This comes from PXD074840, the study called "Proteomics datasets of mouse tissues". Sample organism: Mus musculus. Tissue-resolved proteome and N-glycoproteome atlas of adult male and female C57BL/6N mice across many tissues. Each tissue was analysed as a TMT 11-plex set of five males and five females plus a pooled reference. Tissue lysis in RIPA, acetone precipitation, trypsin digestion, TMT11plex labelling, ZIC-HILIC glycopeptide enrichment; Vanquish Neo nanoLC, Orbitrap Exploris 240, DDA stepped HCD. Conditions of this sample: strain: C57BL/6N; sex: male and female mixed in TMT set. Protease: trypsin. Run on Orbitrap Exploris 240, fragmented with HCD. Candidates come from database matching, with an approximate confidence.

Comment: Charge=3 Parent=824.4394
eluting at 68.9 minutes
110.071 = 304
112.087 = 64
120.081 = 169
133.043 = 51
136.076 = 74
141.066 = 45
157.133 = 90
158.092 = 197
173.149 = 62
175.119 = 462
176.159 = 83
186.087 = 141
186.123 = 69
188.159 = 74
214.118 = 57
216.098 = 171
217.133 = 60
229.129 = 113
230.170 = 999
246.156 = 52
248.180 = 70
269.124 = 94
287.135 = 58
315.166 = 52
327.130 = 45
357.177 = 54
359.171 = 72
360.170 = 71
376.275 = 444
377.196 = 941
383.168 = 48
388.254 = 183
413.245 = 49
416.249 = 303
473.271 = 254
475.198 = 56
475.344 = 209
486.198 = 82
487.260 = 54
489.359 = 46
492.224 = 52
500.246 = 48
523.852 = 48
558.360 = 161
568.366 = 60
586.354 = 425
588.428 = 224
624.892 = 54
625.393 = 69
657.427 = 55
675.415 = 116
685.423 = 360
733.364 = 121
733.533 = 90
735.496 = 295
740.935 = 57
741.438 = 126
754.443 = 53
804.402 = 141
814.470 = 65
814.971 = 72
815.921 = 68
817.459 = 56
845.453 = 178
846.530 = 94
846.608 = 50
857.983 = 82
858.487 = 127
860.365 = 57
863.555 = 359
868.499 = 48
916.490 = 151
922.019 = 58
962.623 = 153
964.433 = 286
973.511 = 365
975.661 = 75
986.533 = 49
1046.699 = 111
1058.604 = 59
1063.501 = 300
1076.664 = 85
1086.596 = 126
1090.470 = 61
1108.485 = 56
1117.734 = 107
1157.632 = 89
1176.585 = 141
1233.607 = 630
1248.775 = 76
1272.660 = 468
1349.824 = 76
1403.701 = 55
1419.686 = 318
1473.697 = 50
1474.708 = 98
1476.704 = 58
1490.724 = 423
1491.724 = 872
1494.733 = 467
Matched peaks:
376.275	y1 +K(+229.16)
733.533	y2 +K(+229.16)
975.661	y4 +EI
1046.699	y5 +A
523.852	y5²⁺
1117.734	y6 +A
1248.775	y7 +M
624.892	y7²⁺
1349.824	y8 +T
675.415	y8²⁺
740.935	y9²⁺ +M
814.470	y10²⁺ +F
857.983	y11²⁺ +S
922.019	y12²⁺ +Q
986.533	y13²⁺ +E
186.087	b2 +NA
287.135	b3 +T
500.246	b5 +NV
269.124	b3-H2O
383.168	b4-H2O
158.092	a2
120.081	imm F
230.170	intact tag
625.393	y7²⁺+i
814.971	y10²⁺+i
858.487	y11²⁺+i
Matches:
#1 NATNVEQSFMTMAAEIK(+229.16)K(+229.16) (prob. 90%)
Modified residues: a TMT 6/10/11-plex tag on K17 and a TMT 6/10/11-plex tag on K18; Molecular formula: C101[13C]8H181N25[15N]2O33S2; Calculated monoisotopic mass: 2470.2966 Da; Intensity explained: 22%; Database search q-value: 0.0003; Organism: Mus musculus; Neutral mass: 2470.296 Da; Residues the ladder does not order: N1-A2, N4-V5, E15-I16